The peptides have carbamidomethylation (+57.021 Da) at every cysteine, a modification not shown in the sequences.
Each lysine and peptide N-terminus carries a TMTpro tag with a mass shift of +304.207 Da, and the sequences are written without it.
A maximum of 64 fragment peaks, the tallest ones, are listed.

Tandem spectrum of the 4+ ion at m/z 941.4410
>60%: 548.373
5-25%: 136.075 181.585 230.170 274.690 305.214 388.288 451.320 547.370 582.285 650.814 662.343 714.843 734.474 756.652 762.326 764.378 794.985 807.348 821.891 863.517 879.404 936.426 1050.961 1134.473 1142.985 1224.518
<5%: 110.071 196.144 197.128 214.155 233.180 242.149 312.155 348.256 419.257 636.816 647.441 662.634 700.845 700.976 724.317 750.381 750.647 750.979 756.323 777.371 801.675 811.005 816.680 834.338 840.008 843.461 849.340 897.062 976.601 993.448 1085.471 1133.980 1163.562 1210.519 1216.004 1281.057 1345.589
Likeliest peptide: NQDDRTEHQVDDNNDS[+79.9663]DYLQIESVPK
P(correct): 99%
Modified residues: phosphorylation on S16
Matched intensity: 70%
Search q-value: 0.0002
Source protein: Potassium channel K1 (K1, Q8I5E6)
Protein's organism: Plasmodium falciparum
Precursor neutral mass: 3761.735 Da
Peak labels:
- 110.071: immonium H
- 136.075: immonium Y
- 197.128: internal VP
- 214.155: internal LQ-CO
- 242.149: internal LQ
- 274.690: y2++
- 305.214: cleaved tag
- 419.257: b1+
- 451.320: y1+
- 548.373: y2+
- 582.285: b7++
- 647.441: y3+
- 650.814: b8++
- 662.343: b3+
- 662.634: b14+++
- 700.976: b15+++
- 714.843: b9++
- 734.474: y4+
- 764.378: b10++
- 777.371: b4+
- 794.985: b17+++
- 821.891: b11++
- 849.340: b18+++
- 863.517: y5+
- 879.404: b12++
- 936.426: b13++
- 976.601: y6+
- 993.448: b14++
- 1050.961: b15++
- 1085.471: b16-H3PO4++
- 1142.985: b17-H3PO4++
- 1163.562: b7+
- 1224.518: b18-H3PO4++
- 1281.057: b19-H3PO4++

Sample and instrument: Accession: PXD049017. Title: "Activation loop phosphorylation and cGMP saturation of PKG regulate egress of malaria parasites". Species of origin: Plasmodium falciparum 3D7. The sample: strain: 3D7; material: schizonts; treatment: compound 2 for 2 h then washout for 15 min; extract: phosphopeptides (SMOAC TiO2 and Fe-NTA), high pH reversed-phase fraction; tmt mix: PKG-GFP control, pkg T695A and pkg T695E lines (rapamycin treated), 3 biological x 2 technical replicates; fraction: 4. Peptides were generated by digestion with trypsin. Acquisition details: instrument Orbitrap Eclipse, fragmentation HCD.